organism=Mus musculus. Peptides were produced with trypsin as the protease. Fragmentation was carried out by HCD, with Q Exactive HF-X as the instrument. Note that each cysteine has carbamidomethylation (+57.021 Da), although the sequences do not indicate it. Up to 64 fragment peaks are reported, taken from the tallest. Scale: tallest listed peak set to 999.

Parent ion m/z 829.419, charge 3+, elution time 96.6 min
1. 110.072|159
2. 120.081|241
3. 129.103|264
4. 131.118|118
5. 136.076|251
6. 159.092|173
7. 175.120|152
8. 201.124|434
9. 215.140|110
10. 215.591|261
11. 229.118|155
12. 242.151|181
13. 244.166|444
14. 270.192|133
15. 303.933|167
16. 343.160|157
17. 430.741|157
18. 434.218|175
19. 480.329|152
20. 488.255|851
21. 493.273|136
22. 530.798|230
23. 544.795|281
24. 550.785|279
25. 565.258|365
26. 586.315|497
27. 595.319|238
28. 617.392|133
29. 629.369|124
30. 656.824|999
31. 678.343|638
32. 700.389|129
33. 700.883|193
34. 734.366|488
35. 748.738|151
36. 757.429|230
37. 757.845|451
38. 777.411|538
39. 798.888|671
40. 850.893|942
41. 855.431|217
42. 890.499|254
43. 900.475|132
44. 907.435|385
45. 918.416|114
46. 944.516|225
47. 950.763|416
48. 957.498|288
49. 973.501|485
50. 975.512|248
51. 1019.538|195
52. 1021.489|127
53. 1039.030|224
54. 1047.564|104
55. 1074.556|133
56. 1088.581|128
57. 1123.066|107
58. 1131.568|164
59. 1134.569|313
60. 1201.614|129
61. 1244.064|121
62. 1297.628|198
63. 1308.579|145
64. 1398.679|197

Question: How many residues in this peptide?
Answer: Its length is 20 residues.

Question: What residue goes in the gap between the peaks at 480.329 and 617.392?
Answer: It works out to 137.063, which fits histidine (H) (residue mass 137.059).

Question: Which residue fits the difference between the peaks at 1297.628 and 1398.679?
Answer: The match is threonine (T): gap 101.051, residue mass 101.048.

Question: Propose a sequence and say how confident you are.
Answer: RIPIHNEDITYDELVLMMQR - 0.90

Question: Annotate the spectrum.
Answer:
110.07: H immonium
136.08: Y immonium
175.12: y1
201.12: DI-CO internal
215.14: IT internal
229.12: DI internal
270.19: b2
430.74: b7^2
434.22: y3
480.33: b4
488.26: b8^2
544.80: b9^2
565.26: y4
586.32: b10-H2O^2
595.32: b10^2
617.39: b5
678.34: y5
734.37: b12^2
777.41: y6
798.89: b13^2
855.43: b14^2
890.50: y7
957.50: b8-H2O
975.51: b8
1019.54: y8
1088.58: b9
1134.57: y9
1297.63: y10
1398.68: y11